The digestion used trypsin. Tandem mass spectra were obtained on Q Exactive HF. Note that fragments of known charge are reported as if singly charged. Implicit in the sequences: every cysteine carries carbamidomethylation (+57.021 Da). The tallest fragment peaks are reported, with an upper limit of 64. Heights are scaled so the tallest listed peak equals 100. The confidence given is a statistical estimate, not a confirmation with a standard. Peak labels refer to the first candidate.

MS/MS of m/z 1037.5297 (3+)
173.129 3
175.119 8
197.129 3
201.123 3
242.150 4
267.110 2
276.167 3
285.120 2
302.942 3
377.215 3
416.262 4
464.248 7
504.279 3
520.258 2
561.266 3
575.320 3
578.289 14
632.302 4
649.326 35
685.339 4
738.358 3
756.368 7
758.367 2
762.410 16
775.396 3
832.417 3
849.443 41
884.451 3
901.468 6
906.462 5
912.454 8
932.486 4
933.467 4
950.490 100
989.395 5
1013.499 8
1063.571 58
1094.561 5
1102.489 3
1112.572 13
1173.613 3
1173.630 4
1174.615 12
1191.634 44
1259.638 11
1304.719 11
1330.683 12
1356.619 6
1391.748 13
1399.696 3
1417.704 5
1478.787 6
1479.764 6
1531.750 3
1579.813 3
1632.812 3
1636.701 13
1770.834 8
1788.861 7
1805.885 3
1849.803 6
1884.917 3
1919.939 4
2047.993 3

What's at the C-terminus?
Arginine, written R.

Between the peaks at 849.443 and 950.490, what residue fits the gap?
Between the peaks lies a gap of 101.047, matching threonine (T), for which the residue mass is 101.048.

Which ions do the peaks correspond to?
175.119	y_1
201.123	a_2
242.150	int. LQ
267.110	int. EH
276.167	y_2
377.215	y_3
464.248	y_4
504.279	b_4
561.266	y_5-NH3
575.320	b_5
578.289	y_5
632.302	y_6-NH3
649.326	y_6
758.367	b_7-NH3
762.410	y_7
775.396	b_7
832.417	y_8-NH3
849.443	y_8
912.454	b_8
932.486	y_9-H2O
933.467	y_9-NH3
950.490	y_9
1013.499	b_9
1063.571	y_10
1094.561	b_10-H2O
1112.572	b_10
1173.630	y_11-H2O
1174.615	y_11-NH3
1191.634	y_11
1259.638	b_11
1304.719	y_12
1330.683	b_12
1391.748	y_13
1399.696	b_13-H2O
1417.704	b_13
1478.787	y_14
1531.750	b_14
1579.813	y_15
1632.812	b_15
1788.861	b_17-H2O
1919.939	b_18
2047.993	b_19

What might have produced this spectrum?
LDKFAAEHTVFASNTSSLQITSIANSTTR
Posterior probability: 0.99

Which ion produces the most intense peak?
The identity of the m/z 950.490 peak is y_9: the last 9 residues (TSIANSTTR), charge 1+.